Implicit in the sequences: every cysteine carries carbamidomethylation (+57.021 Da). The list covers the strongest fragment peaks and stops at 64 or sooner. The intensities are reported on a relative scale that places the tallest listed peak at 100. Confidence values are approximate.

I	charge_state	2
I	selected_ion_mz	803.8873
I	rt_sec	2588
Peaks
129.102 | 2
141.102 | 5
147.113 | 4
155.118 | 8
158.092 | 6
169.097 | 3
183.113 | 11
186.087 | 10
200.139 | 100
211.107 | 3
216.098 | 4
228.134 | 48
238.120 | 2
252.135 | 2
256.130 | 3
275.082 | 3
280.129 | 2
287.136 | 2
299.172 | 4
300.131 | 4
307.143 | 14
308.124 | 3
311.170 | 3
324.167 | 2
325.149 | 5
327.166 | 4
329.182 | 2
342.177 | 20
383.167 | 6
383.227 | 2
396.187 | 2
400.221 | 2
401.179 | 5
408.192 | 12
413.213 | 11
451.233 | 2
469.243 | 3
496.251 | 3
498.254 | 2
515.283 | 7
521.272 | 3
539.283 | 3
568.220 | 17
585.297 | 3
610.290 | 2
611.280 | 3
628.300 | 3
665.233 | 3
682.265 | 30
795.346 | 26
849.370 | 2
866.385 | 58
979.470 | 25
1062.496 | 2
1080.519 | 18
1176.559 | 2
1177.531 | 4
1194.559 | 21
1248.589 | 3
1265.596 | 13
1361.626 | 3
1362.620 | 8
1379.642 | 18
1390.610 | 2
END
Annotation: 147.113 is y1; 307.143 is y2; 408.192 is y3; 568.220 is y4; 682.265 is y5; 795.346 is y6; 866.385 is y7; 979.470 is y8; 1080.519 is y9; 1194.559 is y10; 1265.596 is y11; 1379.642 is y12; 228.134 is b2; 342.177 is b3; 413.213 is b4; 628.300 is b6; 129.102 is y1-H2O; 665.233 is y5-NH3; 1062.496 is y9-H2O; 1176.559 is y10-H2O; 1177.531 is y10-NH3; 1361.626 is y12-H2O; 1362.620 is y12-NH3; 211.107 is b2-NH3; 324.167 is b3-H2O; 325.149 is b3-NH3; 396.187 is b4-NH3; 610.290 is b6-H2O; 611.280 is b6-NH3; 200.139 is a2; 158.092 is int(NA-CO); 186.087 is int(NA); 216.098 is int(NT); 275.082 is int(NC); 287.136 is int(ANT); 299.172 is int(INA); 300.131 is int(NAN); 311.170 is int(NTI-H2O); 329.182 is int(NTI); 400.221 is int(ANTI); 401.179 is int(NANT)
Possible identities:
  NINANTIALNCTCK | 0.99
Monoisotopic mass: 1605.7603 Da
Precursor error: -0.2 ppm
Share of listed intensity explained: 86%
Backbone bonds with an ion: 12 of 13
Cleavage: one end was not made by the enzyme
Stretches of unproven order: N1-I2

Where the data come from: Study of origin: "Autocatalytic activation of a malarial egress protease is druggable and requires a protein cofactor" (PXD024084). The sample was prepared from Plasmodium falciparum 3D7. Protease: trypsin. The instrument was Orbitrap Fusion Lumos, and the fragmentation method was HCD.